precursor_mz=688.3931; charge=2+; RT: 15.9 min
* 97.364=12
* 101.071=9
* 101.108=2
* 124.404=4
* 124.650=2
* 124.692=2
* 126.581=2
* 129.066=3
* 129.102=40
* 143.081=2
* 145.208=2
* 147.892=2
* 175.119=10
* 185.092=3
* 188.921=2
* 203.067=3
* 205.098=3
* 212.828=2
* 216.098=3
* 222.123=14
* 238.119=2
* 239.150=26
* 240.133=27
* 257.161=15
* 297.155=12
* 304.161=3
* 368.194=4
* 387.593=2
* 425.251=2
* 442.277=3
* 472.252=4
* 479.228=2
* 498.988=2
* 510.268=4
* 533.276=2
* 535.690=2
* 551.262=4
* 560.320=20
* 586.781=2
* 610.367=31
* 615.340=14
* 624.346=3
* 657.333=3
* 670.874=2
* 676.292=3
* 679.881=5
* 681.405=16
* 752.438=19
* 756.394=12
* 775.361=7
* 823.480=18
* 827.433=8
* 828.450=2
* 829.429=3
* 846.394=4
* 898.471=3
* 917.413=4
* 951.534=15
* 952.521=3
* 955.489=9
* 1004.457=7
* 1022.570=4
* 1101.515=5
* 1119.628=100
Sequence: KQPAQAAAPAAPVR [almost certain, 99%]
Modifications: none; Chemical formula: C60H102N20O17; Matched intensity: 62%; Bond coverage: 9 of 13; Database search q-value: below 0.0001; Precursor neutral mass: 1374.772 Da; Order not fixed by the main ion series: K1-Q2, P9-A10, A11-V13
Labelled peaks: 101.071 -> immonium Q, 101.108 -> a1, 143.081 -> int. AA, 175.119 -> y1, 239.150 -> b2-H2O, 240.133 -> b2-NH3, 257.161 -> b2, 297.155 -> int. QPA, 368.194 -> int. PAQA, 425.251 -> b4, 442.277 -> y4, 510.268 -> int. PAQAAA, 560.320 -> y12 2+, 610.367 -> y6, 624.346 -> b6, 679.881 -> parent-NH3 2+, 681.405 -> y7, 752.438 -> y8, 823.480 -> y9, 951.534 -> y10, 1022.570 -> y11, 1119.628 -> y12

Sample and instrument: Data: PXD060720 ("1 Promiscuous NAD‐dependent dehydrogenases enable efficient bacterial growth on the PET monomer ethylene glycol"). Origin (species): Paracoccus denitrificans SD1. Enzyme used for proteolysis: trypsin. Instrument: Orbitrap Exploris 480 (fragmentation by HCD).